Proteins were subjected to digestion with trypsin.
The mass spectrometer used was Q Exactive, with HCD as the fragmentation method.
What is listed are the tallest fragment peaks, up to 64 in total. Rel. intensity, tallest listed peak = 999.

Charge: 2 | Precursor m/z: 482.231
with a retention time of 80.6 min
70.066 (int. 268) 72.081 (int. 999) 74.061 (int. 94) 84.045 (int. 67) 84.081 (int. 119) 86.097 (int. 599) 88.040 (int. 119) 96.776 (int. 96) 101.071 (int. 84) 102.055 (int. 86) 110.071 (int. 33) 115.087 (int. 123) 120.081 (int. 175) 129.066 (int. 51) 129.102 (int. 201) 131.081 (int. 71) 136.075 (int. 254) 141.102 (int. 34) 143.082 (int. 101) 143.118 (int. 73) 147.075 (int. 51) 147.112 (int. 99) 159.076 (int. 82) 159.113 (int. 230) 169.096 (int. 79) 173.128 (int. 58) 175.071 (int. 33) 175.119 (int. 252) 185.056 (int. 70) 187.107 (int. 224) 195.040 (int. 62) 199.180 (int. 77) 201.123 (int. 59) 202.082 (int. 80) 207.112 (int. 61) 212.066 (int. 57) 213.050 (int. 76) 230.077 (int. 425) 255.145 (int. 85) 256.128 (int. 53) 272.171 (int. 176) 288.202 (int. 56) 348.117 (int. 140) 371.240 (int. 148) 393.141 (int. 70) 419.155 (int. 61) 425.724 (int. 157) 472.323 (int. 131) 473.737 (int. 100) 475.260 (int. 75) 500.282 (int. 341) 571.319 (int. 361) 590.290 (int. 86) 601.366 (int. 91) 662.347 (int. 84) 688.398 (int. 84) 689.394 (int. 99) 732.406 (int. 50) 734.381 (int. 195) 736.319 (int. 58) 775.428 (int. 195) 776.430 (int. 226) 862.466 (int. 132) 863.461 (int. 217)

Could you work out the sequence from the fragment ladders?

The neutral mass calculated from the precursor m/z 482.231 and charge 2+ is 962.447 Da.

The y ions, taken from the C-terminus, build up from water plus a proton (19.018):
y1 175.119: +156.101 = R
y2 272.171: +97.052 = P
y3 371.240: +99.069 = V
y4 500.282: +129.042 = E
y5 571.319: +71.037 = A
y6 734.381: +163.062 = Y
From the last y ion up to MH+: 229.07 = a gap, perhaps D + N

b ladder, starting at 1.007 for a proton, read from the N-terminus:
b2 230.077: +229.070 = a gap, perhaps D + N
b3 393.141: +163.064 = Y

The steps fix [229.070 Da]YAEVPR, where a mass stands for residues that they leave open.

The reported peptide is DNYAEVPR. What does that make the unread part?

DN accounts for the 229.070 gap (calc. 229.070).
Calculated mass 962.446 Da; observed 962.447 Da.

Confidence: 0.99
Identified fragments:
| m/z | ion |
|---|---|
| 175.119 | y1 |
| 272.171 | y2 |
| 371.240 | y3 |
| 500.282 | y4 |
| 571.319 | y5 |
| 734.381 | y6 |
| 230.077 | b2 |
| 393.141 | b3 |
| 255.145 | y2-17 |
| 212.066 | b2-18 |
| 213.050 | b2-17 |
| 88.040 | a1 |
| 202.082 | a2 |
| 70.066 | imm. P |
| 72.081 | imm. V |
| 84.045 | imm. E-18 |
| 102.055 | imm. E |
| 136.075 | imm. Y |